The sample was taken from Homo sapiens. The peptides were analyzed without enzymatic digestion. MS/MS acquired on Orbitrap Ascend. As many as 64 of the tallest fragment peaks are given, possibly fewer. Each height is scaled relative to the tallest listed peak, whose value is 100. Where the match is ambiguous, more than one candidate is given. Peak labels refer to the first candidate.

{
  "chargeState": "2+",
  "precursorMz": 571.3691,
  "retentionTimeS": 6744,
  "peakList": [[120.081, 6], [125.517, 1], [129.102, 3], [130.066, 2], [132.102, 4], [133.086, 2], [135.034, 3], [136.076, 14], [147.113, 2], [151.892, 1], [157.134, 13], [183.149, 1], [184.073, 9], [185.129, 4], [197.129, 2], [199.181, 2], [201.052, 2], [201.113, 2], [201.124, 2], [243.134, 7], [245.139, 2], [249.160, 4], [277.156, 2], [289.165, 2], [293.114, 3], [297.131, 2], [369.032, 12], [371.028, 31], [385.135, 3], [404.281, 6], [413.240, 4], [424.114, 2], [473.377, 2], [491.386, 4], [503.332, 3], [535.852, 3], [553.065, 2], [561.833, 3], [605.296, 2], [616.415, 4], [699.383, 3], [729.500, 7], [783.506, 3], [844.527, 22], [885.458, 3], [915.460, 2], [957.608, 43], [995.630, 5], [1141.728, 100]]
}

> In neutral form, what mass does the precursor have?
In daltons, 1140.724, from (m/z − 1.00728) × 2.

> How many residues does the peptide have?
It has 10 residues.

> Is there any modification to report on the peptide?
No, none to report.

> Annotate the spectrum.
ion	m/z
y1 +K	147.113
y4 +RSL	503.332
y5 +I	616.415
y6 +I	729.500
y7 +D	844.527
y8 +L	957.608
y9(2+) +L	535.852
b2 +AL	185.129
b4 +LD	413.240
b9	995.630
y1-H2O	129.102
a2	157.134
precursor	1141.728

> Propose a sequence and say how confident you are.
ALLDIIRSLK
Estimated probability: 99%
Could also be: none in contention